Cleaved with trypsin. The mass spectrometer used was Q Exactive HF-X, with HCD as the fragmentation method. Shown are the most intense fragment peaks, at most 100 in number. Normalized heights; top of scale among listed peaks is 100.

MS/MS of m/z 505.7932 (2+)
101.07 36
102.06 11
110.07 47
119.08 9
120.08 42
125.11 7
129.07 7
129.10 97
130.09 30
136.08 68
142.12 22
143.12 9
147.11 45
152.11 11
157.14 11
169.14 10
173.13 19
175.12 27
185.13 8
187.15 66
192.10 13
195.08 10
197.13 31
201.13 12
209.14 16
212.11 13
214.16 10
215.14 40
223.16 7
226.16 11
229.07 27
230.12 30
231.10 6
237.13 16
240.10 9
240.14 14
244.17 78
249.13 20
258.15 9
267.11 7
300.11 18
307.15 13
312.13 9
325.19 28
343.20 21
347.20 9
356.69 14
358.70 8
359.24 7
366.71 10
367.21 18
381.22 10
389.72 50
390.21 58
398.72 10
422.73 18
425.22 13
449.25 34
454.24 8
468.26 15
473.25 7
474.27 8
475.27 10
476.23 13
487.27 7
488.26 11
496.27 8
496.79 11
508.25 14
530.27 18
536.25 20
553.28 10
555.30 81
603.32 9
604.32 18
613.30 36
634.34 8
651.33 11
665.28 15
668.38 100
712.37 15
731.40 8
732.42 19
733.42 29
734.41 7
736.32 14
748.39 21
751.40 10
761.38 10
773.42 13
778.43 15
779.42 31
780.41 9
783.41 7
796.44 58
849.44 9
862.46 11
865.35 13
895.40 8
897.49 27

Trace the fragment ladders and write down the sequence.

The precursor has m/z 505.7932 and charge 2+, which gives a neutral mass of 1009.572 Da.

The y ions, taken from the C-terminus, build up from water plus a proton (19.018):
y1 147.11: +128.09 = K
y2 244.17: +97.06 = P
y4 468.26: +224.09 = a gap (could be H + S, in either order)
y5 555.30: +87.04 = S
y6 668.38: +113.08 = L/I
y7 796.44: +128.06 = Q
y8 897.49: +101.05 = T
End of the y ladder to MH+: 113.09 = L/I

Series: b; read from: N-terminus; start: a proton (1.007):
b2 215.14: +214.13 = a gap (could be L/I + T, in either order)
b3 343.20: +128.06 = Q

Combined: LTQLS{224.09}PK. These steps give only the mass of each gap. L stands for leucine or isoleucine, which have the same mass.

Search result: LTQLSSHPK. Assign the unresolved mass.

Gap 224.09 -> SH (224.091)
Peptide mass: 1009.556 Da (calculated).

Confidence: 99%
Fragment assignments: 147.11: y1, 244.17: y2, 468.26: y4, 555.30: y5, 668.38: y6, 796.44: y7, 398.72: y7^2+, 897.49: y8, 449.25: y8^2+, 215.14: b2, 343.20: b3, 129.10: y1-H2O, 130.09: y1-NH3, 226.16: y2-H2O, 778.43: y7-H2O, 779.42: y7-NH3, 389.72: y7-H2O^2+, 390.21: y7-NH3^2+, 197.13: b2-H2O, 325.19: b3-H2O, 187.15: a2, 496.79: precursor-H2O^2+, 173.13: int(LS-CO), 201.13: int(LS), 212.11: int(TQ-H2O), 230.12: int(TQ), 312.13: int(SSH), 425.22: int(LSSH), 101.07: immonium Q, 110.07: immonium H